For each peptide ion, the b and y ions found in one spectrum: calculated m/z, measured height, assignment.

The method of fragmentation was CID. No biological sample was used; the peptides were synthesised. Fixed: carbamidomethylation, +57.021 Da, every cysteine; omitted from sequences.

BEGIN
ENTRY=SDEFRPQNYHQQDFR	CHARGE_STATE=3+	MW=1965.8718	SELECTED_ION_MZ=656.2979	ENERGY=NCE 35
#peak_mz	rel_int	label
203.066	1	b2
219.111	1	y3++
283.140	1	y4++
318.143	1	b5++
322.187	35	y2
332.109	1	b3
347.169	1	y5++
415.699	1	y6++
437.214	1	y3
479.177	1	b4
487.720	1	b8++
497.230	1	y7++
554.252	1	y8++
565.273	2	y4
569.252	1	b9++
618.281	1	y9++
635.278	7	b5
637.781	2	b10++
666.808	1	y10++
693.331	6	y5
701.810	6	b11++
732.331	1	b6
765.840	2	b12++
818.392	3	y12++
823.353	100	b13++
830.390	2	y6
860.390	1	b7
882.914	4	y13++
896.887	1	b14++
940.427	1	y14++
974.433	2	b8
993.454	1	y7
1107.497	1	y8
1137.496	2	b9
1274.555	2	b10
END

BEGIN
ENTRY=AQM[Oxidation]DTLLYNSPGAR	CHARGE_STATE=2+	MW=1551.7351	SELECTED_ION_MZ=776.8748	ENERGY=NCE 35
#peak_mz	rel_int	label
246.156	1	y2
303.178	2	y3
347.138	1	b3
400.230	41	y4
439.230	1	y8++
462.165	8	b4
487.262	46	y5
546.296	1	y10++
563.213	9	b5
601.305	55	y6
676.297	32	b6
677.327	32	y12++
741.356	3	y13++
764.369	100	y7
789.381	28	b7
877.453	74	y8
952.444	36	b8
990.537	21	y9
1066.487	23	b9
1091.584	11	y10
1153.519	32	b10
1206.611	14	y11
1250.572	1	b11
1307.594	3	b12
1353.647	10	y12
1378.631	6	b13
END

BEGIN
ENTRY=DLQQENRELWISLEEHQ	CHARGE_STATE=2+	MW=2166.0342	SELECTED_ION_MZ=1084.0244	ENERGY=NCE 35
#peak_mz	rel_int	label
357.177	1	b3
413.178	7	y3
485.235	1	b4
507.236	2	b8++
521.254	1	y8++
542.221	8	y4
563.778	1	b9++
577.796	1	y9++
614.278	3	b5
655.305	8	y5
656.818	5	b10++
713.360	2	b11++
720.367	1	y11++
728.321	1	b6
742.337	58	y6
756.876	2	b12++
777.389	3	y12++
813.418	1	b13++
841.910	1	y13++
855.421	25	y7
877.939	2	b14++
884.422	6	b7
905.940	5	y14++
942.460	2	b15++
969.969	3	y15++
1010.990	73	b16++
1013.465	14	b8
1026.511	57	y16++
1041.500	29	y8
1126.549	37	b9
1154.584	7	y9
1283.627	4	y10
1312.628	43	b10
1425.712	100	b11
1439.728	2	y11
1512.744	17	b12
1553.771	5	y12
1625.828	25	b13
1682.813	2	y13
1754.871	30	b14
1810.872	1	y14
1883.913	40	b15
END

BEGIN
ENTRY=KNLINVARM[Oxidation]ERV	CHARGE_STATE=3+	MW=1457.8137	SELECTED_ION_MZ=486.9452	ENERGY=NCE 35
#peak_mz	rel_int	label
202.119	1	y3++
235.160	1	b4++
243.145	1	b2
274.187	2	y2
292.182	1	b5++
341.716	1	b6++
353.687	1	y5++
356.229	1	b3
377.235	1	b7++
389.205	1	y6++
403.230	1	y3
438.740	1	y7++
455.285	2	b8++
469.313	2	b4
495.761	3	y8++
528.803	1	b9++
550.265	1	y4
552.303	11	y9++
583.356	1	b5
593.324	1	b10++
608.845	25	y10++
665.867	100	y11++
671.375	7	b11++
682.425	1	b6
706.366	1	y5
753.462	1	b7
876.472	1	y7
909.563	1	b8
990.515	1	y8
END

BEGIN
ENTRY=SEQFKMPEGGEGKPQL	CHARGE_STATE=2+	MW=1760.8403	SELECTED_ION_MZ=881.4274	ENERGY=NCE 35
#peak_mz	rel_int	label
260.160	1	y2
345.140	7	b3
357.213	21	y3
393.211	1	y8++
485.308	1	y4
489.223	1	b8++
492.209	15	b4
506.259	1	y10++
542.330	9	y5
546.245	1	b10++
571.779	1	y11++
620.304	8	b5
635.827	5	y12++
639.277	1	b12++
671.372	2	y6
703.324	2	b13++
709.361	7	y13++
728.394	3	y7
751.344	58	b6
773.390	11	y14++
785.415	17	y8
815.880	12	b15++
848.397	5	b7
914.458	4	y9
977.440	9	b8
1011.511	100	y10
1034.461	3	b9
1091.483	3	b10
1142.551	46	y11
1220.525	10	b11
1270.646	11	y12
1277.547	4	b12
1405.642	47	b13
1417.714	4	y13
1502.694	1	b14
1545.773	1	y14
1630.753	1	b15
END

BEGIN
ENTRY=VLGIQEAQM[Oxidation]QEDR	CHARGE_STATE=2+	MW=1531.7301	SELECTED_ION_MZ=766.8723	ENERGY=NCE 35
#peak_mz	rel_int	label
270.181	21	b3
290.146	7	y2
383.265	12	b4
419.188	9	y3
447.193	3	y7++
511.324	20	b5
511.714	20	y8++
547.247	36	y4
575.743	38	y9++
632.285	24	y10++
640.366	17	b6
660.796	77	y11++
694.282	54	y5
711.404	43	b7
717.338	32	y12++
822.341	51	y6
839.462	14	b8
893.378	63	y7
986.498	12	b9
1022.421	87	y8
1114.556	15	b10
1150.479	100	y9
1243.599	10	b11
1320.585	24	y11
1358.626	13	b12
END

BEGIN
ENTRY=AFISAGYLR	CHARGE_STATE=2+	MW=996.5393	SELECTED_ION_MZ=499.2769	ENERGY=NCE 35
#peak_mz	rel_int	label
175.119	3	y1
219.113	43	b2
254.648	1	y4++
288.203	8	y2
290.166	1	y5++
332.197	27	b3
333.682	1	y6++
390.224	20	y7++
419.229	15	b4
451.266	11	y3
463.758	3	y8++
490.266	49	b5
508.288	74	y4
547.287	6	b6
579.325	31	y5
666.357	100	y6
710.351	5	b7
779.441	76	y7
823.435	4	b8
926.509	1	y8
END

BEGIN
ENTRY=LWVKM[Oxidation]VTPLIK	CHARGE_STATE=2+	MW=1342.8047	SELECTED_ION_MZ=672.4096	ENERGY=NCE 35
#peak_mz	rel_int	label
260.197	15	y2
286.194	5	y5++
300.171	67	b2
373.281	9	y3
387.223	3	b6++
399.239	25	b3
409.246	4	y7++
470.334	89	y4
473.294	29	y8++
486.273	9	b8++
522.828	100	y9++
527.334	13	b4
542.815	15	b9++
571.381	38	y5
599.357	21	b10++
615.868	34	y10++
674.369	1	b5
773.438	23	b6
817.485	98	y7
874.486	51	b7
945.580	62	y8
971.538	6	b8
1044.649	45	y9
1084.622	33	b9
1197.706	44	b10
1230.728	2	y10
END

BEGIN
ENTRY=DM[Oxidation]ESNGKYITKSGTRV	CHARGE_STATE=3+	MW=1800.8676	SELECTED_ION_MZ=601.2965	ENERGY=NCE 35
#peak_mz	rel_int	label
188.121	1	y3++
260.148	1	y5++
263.070	10	b2
274.187	2	y2
324.195	6	y6++
374.719	12	y7++
375.235	12	y3
389.655	1	b7++
392.112	6	b3
431.261	4	y8++
432.257	18	y4
471.187	6	b8++
479.144	4	b4
512.793	11	y9++
519.289	75	y5
527.729	2	b9++
576.840	5	y10++
593.187	12	b5
605.351	2	y11++
642.300	3	b11++
647.383	18	y6
650.209	2	b6
662.373	22	y12++
685.816	6	b12++
705.889	63	y13++
714.327	3	b13++
748.431	26	y7
764.851	4	b14++
770.410	100	y14++
778.304	3	b7
842.902	7	b15++
861.515	5	y8
941.367	7	b8
1024.579	4	y9
1054.451	8	b9
1152.674	1	y10
1155.499	6	b10
1209.695	1	y11
1283.594	1	b11
END

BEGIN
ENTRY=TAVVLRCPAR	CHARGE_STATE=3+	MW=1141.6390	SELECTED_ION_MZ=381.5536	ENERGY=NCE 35
#peak_mz	rel_int	label
173.092	10	b2
175.119	1	y1
246.156	1	y2
252.123	1	y4++
272.160	2	b3
320.711	1	b6++
330.174	1	y5++
343.209	1	y3
371.229	1	b4
386.716	2	y6++
436.250	20	y7++
484.313	1	b5
484.771	1	b9++
485.784	100	y8++
503.239	1	y4
521.303	6	y9++
640.414	1	b6
659.341	1	y5
800.445	1	b7
897.497	1	b8
END

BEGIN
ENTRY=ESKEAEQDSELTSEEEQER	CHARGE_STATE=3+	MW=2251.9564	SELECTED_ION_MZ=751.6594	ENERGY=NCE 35
#peak_mz	rel_int	label
217.082	1	b2
273.132	1	b5++
281.135	1	y4++
304.162	12	y2
345.177	2	b3
401.682	1	b7++
410.178	2	y6++
432.220	24	y3
453.694	5	y7++
459.196	1	b8++
474.219	2	b4
502.712	2	b9++
504.217	11	y8++
545.257	8	b5
561.263	54	y4
567.233	13	b10++
623.775	27	b11++
625.281	5	y10++
668.797	6	y11++
674.299	80	b6
690.305	76	y5
717.815	26	b13++
726.310	4	y12++
782.336	17	b14++
790.340	7	y13++
802.358	11	b7
819.348	54	y6
846.858	23	b15++
854.861	4	y14++
890.379	5	y15++
906.380	100	y7
911.379	36	b16++
917.385	10	b8
954.901	1	y16++
975.408	33	b17++
1004.417	5	b9
1007.428	71	y8
1018.948	2	y17++
1039.930	38	b18++
1062.464	1	y18++
1120.512	16	y9
1133.459	17	b10
1246.543	13	b11
1249.554	2	y10
1336.586	1	y11
1347.591	4	b12
1434.623	1	b13
1451.613	1	y12
1563.666	1	b14
1692.708	1	b15
1821.751	1	b16
END

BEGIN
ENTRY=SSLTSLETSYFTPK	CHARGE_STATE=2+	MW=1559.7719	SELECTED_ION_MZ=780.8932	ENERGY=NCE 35
#peak_mz	rel_int	label
244.166	26	y2
288.155	2	b3
345.213	75	y3
389.203	9	b4
422.216	3	y7++
476.235	4	b5
492.282	17	y4
543.279	1	y9++
589.319	19	b6
637.319	7	y11++
655.345	39	y5
693.861	16	y12++
718.362	17	b7
742.377	45	y6
819.409	10	b8
843.425	61	y7
906.441	11	b9
972.467	100	y8
1069.505	10	b10
1085.551	41	y9
1172.583	44	y10
1216.573	69	b11
1273.631	24	y11
1317.621	63	b12
1386.715	1	y12
1414.674	1	b13
END

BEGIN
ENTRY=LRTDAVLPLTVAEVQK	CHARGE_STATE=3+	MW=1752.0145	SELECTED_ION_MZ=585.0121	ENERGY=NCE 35
#peak_mz	rel_int	label
186.124	1	b3++
187.624	1	y3++
252.145	1	y4++
270.192	1	b2
275.171	2	y2
279.156	1	b5++
328.690	5	b6++
337.198	2	y6++
371.240	17	b3
374.240	5	y3
385.232	17	b7++
387.721	5	y7++
433.758	15	b8++
444.263	2	y8++
486.267	7	b4
490.300	17	b9++
492.790	100	y9++
503.282	28	y4
540.824	34	b10++
549.332	22	y10++
557.304	22	b5
574.320	46	y5
590.358	5	b11++
598.866	1	y11++
625.877	40	b12++
634.385	5	y12++
656.373	21	b6
673.388	21	y6
690.398	16	b13++
691.898	3	y13++
739.932	7	b14++
742.422	3	y14++
769.457	83	b7
774.436	22	y7
803.962	32	b15++
820.473	2	y15++
866.509	2	b8
887.520	4	y8
979.594	2	b9
984.572	15	y9
1080.641	2	b10
1097.656	1	y10
1179.710	1	b11
1379.789	1	b13
END